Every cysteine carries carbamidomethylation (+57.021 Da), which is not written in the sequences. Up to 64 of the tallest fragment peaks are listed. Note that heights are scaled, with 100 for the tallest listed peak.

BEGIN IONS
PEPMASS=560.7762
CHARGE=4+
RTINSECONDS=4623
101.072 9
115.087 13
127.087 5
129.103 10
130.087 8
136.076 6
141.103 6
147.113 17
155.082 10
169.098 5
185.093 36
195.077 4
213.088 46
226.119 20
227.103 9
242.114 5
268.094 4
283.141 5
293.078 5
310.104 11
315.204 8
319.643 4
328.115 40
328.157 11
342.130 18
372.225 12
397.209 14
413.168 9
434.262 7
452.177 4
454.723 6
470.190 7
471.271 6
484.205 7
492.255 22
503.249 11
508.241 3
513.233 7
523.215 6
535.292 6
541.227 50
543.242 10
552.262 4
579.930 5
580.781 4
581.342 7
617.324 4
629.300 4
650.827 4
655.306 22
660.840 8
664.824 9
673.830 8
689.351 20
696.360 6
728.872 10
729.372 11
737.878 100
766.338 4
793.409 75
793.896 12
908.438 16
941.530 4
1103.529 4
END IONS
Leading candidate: APEDAGPQPGSYEIRHYGPAK
Assignment confidence: 99%
PTMs: none; Chemical formula: C99H146N28O32; Explained intensity: 49%; Organism: Homo sapiens; Neutral mass: 2239.076 Da
Annotation:
ion	m/z
imm(Q)	101.07
y1-18	129.10
y1-17	130.09
imm(Y)	136.08
a2	141.10
y1	147.11
b2	169.10
internal AGP	226.12
internal PGS	242.11
internal GPQ	283.14
y3	315.20
internal PED	342.13
y4	372.23
b4	413.17
internal PEDAG	470.19
y8^2+	471.27
b5	484.21
y13^3+	492.26
a6	513.23
b6-18	523.22
y5	535.29
b6	541.23
y10^2+	617.32
y11^2+	660.84
y12^2+	689.35
y13-18^2+	728.87
y13-18^2+ iso1	729.37
y13^2+	737.88
b8	766.34
y8	941.53

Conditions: The biological material was derived from Homo sapiens. Protease: trypsin. The data were collected using HCD fragmentation.